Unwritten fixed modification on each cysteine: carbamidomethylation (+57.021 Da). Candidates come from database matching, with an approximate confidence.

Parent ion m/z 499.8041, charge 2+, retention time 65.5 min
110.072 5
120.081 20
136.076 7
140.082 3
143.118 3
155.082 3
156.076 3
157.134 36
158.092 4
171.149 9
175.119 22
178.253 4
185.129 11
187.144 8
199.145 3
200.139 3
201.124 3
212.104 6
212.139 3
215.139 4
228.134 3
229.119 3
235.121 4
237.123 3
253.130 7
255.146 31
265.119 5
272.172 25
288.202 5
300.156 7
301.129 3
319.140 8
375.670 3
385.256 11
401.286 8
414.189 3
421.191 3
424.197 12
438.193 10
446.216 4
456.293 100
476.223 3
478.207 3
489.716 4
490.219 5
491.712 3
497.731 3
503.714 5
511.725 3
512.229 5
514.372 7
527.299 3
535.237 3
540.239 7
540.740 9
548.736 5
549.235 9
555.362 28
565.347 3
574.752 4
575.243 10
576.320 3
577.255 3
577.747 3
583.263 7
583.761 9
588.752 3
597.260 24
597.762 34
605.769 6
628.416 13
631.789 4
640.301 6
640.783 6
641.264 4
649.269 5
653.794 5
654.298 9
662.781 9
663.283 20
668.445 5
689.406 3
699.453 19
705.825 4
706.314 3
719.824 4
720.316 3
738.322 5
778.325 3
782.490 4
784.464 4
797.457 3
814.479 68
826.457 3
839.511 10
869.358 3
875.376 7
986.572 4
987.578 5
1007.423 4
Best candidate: ALDANLILR 99%
Monoisotopic mass: 997.5920 Da; Precursor error: +1.6 ppm; Share of listed intensity explained: 23%; Backbone bonds with an ion: 7 of 8; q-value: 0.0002; Order not fixed by the main ion series: A1-L2
Peak labels: 157.134 a2, 158.092 y1-NH3, 175.119 y1, 185.129 b2, 288.202 y2, 300.156 b3, 401.286 y3, 514.372 y4, 628.416 y5, 699.453 y6, 797.457 y7-NH3, 814.479 y7
Probable second peptide in the scan: MPGGPHEYHFGNLVALPR, 4+, precursor 498.75. Ions: 272.172 y2, 385.256 y3, 456.293 y4, 555.362 y5, 577.255 b6, 668.445 y6, 782.490 y7, 839.511 y8, 869.358 b8, 986.572 y9

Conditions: The biological source of the sample is Moorella thermoacetica ATCC 39073. Conditions of this sample: strain: ATCC 39073. Cleavage enzyme: trypsin. Instrument and fragmentation method: Orbitrap Fusion Lumos, HCD.